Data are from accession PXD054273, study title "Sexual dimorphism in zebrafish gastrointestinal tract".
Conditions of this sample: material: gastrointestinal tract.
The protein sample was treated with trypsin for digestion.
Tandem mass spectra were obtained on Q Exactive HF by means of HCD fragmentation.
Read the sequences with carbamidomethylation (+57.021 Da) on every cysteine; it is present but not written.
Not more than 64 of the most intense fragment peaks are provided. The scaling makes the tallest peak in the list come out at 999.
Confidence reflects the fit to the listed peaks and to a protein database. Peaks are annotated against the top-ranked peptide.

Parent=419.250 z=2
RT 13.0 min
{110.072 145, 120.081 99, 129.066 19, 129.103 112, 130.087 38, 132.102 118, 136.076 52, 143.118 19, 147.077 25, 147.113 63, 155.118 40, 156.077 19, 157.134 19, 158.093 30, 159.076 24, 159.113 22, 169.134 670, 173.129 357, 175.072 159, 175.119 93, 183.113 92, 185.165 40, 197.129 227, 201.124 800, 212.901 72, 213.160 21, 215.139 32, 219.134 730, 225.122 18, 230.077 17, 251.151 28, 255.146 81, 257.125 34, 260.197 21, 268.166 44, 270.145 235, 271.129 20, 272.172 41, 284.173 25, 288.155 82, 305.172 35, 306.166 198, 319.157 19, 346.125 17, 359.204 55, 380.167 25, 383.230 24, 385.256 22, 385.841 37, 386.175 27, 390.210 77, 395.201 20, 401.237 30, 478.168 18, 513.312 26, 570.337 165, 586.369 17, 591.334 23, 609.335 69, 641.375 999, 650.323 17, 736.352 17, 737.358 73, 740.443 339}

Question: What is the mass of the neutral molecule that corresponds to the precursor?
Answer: (m/z − 1.00728) × 2 = 836.485 Da.

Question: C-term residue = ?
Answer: Residue: arginine (R).

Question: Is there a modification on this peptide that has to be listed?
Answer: Modifications to report: none.

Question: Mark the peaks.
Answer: {"y1 +R": 175.12, "y2 +P": 272.17, "y3 +L": 385.26, "y4 +Q": 513.31, "y5 +G": 570.34, "y6 +A": 641.38, "y7 +V": 740.44, "b2 +PV": 197.13, "b3 +A": 268.17, "y1-NH3": 158.09, "y2-NH3": 255.15, "a2": 169.13, "internal-AGQ": 257.13}

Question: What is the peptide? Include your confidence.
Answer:
1. PVAGQLPR	near certain, 99%

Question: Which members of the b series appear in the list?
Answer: b2 and b3.